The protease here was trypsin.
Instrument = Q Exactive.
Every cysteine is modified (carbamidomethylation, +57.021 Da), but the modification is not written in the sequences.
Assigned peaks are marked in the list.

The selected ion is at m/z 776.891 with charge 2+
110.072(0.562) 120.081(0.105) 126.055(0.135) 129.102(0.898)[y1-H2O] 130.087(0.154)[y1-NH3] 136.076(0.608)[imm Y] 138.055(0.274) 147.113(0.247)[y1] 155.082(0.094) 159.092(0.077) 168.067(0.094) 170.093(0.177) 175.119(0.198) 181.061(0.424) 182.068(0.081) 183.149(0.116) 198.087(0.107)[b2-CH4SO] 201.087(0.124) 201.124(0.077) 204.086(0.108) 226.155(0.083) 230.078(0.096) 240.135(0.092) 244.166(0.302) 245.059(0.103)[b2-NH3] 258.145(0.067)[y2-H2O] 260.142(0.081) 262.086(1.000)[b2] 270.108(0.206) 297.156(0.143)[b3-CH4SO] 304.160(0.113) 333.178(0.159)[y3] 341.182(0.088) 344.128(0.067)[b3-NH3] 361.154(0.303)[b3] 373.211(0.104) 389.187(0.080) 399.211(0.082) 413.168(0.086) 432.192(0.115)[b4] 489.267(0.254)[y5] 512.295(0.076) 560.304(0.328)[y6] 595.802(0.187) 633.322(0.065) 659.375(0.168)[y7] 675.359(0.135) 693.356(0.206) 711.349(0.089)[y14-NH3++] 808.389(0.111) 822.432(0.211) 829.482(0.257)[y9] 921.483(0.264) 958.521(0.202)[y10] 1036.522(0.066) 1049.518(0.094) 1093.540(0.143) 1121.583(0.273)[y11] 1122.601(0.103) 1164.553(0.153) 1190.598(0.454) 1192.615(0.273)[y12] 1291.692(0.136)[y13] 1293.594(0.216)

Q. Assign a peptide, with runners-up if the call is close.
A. NM(ox)VAYEGLVAGVGEK
Certainty: 99%

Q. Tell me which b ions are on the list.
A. b2, b3 and b4.